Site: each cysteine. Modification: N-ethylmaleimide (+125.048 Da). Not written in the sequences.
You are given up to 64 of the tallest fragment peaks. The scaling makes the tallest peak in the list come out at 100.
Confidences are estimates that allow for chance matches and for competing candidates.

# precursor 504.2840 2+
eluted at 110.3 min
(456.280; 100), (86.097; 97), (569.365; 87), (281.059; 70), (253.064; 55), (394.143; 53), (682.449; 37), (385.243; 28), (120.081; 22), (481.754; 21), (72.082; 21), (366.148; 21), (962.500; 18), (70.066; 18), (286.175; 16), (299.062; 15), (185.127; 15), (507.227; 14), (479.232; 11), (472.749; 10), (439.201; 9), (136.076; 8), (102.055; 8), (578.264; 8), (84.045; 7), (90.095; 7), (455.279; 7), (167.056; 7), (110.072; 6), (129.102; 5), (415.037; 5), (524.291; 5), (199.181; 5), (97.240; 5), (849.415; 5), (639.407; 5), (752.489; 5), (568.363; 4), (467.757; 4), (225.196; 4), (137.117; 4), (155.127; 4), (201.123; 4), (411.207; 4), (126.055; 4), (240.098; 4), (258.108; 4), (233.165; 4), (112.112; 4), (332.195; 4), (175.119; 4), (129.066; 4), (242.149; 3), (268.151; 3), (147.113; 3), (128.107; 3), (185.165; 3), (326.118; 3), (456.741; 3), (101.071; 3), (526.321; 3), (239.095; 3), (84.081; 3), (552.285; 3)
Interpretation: CPIIAVTR[Label:13C(6)15N(4)], high, 99%
Modified residues: a heavy SILAC label on R8; Calculated monoisotopic mass: 1006.5509 Da; Backbone bonds with an ion: 6 of 7; From protein: Pyruvate kinase (Pyk, O62619); Organism: Drosophila melanogaster; Precursor neutral mass: 1006.553 Da; Residues whose order the peaks leave open: C1-P2
Peak assignments: y(1) (185.127), y(2) (286.175), y(3) (385.243), y(4) (456.280), y(5) (569.365), y(6) (682.449), b(2) (326.118), b(3) (439.201), b(4) (552.285), a(3) (411.207), a(4) (524.291), VT internal (201.123), imm(P) (70.066), imm(V) (72.082), imm(L/I) (86.097)

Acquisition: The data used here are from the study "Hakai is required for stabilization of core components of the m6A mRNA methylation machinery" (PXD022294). This sample is of Drosophila melanogaster origin. Proteins were cut into peptides with trypsin. Measured on Q Exactive Plus (HCD).